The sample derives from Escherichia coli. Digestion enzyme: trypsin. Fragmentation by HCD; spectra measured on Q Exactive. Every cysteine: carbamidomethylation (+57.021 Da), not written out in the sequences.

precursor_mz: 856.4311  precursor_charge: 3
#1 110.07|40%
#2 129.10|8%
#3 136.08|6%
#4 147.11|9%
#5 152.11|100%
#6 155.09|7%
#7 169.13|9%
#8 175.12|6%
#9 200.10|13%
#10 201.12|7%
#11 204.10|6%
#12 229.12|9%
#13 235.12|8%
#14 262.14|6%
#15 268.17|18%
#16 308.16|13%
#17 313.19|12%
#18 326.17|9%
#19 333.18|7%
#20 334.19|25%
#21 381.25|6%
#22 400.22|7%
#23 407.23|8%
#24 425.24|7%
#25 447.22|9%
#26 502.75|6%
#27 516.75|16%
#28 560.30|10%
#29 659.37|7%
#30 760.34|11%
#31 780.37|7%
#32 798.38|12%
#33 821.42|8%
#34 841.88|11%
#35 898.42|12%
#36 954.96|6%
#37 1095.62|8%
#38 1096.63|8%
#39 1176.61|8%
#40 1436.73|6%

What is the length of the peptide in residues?
22 residues.

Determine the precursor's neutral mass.
2566.271 Da, from (m/z − 1.00728) × 3.

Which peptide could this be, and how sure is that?
HK[Crotonyl]AEYTPHVDTGDYIIVLNADK - 0.99

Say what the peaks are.
147.11 -> y1+, 262.14 -> y2+, 333.18 -> y3+, 447.22 -> y4+, 560.30 -> y5+, 659.37 -> y6+, 1436.73 -> y13+, 334.19 -> b2+, 798.38 -> b6+, 516.75 -> b8++, 760.34 -> b13++, 841.88 -> b14++, 898.42 -> b15++, 954.96 -> b16++, 129.10 -> y1-H2O+, 780.37 -> b6-H2O+, 235.12 -> internal-PH, 268.17 -> internal-K[Crotonyl]A, 110.07 -> imm H, 136.08 -> imm Y

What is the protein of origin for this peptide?
Large ribosomal subunit protein uL13 (rplM, P0AA12), residues 40 to 61.

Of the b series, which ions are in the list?
b2, b6, b8, b13, b14, b15 and b16.